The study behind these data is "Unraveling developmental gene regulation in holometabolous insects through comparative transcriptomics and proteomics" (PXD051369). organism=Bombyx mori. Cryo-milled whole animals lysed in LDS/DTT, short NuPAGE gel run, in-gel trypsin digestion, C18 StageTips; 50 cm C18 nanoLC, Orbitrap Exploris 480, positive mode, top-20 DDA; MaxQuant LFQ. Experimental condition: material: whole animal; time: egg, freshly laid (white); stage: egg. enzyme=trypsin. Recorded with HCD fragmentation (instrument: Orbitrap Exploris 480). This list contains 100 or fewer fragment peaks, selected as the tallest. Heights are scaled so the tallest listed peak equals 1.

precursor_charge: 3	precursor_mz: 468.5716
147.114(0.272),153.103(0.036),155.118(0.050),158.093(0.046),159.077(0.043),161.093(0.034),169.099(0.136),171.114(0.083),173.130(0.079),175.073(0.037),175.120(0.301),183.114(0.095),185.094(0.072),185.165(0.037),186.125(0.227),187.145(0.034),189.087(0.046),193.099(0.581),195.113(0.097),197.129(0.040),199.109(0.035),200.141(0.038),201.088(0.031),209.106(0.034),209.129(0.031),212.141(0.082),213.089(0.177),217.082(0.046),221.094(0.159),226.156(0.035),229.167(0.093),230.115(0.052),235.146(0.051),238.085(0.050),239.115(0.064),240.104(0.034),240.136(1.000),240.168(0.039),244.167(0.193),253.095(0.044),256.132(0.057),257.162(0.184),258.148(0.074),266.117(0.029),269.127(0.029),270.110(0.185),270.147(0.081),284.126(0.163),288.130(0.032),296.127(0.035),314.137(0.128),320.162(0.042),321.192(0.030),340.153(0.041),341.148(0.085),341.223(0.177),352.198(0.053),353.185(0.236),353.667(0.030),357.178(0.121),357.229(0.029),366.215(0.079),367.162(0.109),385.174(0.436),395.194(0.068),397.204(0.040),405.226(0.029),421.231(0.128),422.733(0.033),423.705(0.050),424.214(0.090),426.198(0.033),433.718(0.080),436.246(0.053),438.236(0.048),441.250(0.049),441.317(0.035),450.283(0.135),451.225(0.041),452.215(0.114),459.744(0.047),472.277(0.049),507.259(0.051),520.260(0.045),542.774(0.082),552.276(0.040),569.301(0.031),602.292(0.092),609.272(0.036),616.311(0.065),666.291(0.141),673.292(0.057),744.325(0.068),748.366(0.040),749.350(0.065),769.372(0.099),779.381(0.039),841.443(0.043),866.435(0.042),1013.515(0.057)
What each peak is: y1 at 147.11, y3(2+) at 171.11, a2 at 193.10, b2 at 221.09, y2-H2O at 226.16, y2 at 244.17, b3 at 320.16, y3 at 341.22, y7(2+) at 421.23, y4-NH3 at 438.24, y9(2+) at 507.26, y10(2+) at 542.77, y5-NH3 at 552.28, y5 at 569.30, y7 at 841.44, y9 at 1013.52
Leading candidate: GYVAGDSK[Carbamidomethyl]NNPPK 70%
Neutral mass: 1402.693 Da